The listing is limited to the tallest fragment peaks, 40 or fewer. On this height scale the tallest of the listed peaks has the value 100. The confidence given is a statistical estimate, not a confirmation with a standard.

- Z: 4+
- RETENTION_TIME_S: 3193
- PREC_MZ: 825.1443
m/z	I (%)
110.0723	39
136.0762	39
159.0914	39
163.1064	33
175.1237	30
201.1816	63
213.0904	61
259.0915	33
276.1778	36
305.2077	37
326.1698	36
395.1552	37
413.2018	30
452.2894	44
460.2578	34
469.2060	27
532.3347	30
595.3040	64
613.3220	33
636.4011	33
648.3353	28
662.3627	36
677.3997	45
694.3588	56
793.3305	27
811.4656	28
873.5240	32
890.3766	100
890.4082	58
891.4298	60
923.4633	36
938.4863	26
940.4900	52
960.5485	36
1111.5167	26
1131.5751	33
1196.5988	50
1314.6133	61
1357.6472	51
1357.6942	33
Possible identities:
#1 [+304.2054]-FLAGDDFSFADLSHLPNAHYLVTATDR (prob. 60%)
Fragment assignments: y8 (938.4863), y12 (1357.6942), b1 (452.2894), b3 (636.4011), b6 (923.4633), immonium H (110.0723), immonium Y (136.0762)

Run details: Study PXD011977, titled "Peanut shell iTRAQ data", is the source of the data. Sample organism: Arachis hypogaea. Sample conditions: run type: fraction series; material: shell; extract: high-pH reversed-phase peptide fraction; itraq channels: mixed treatment conditions. Proteins were digested with trypsin. Mass spectrometer: TripleTOF 5600.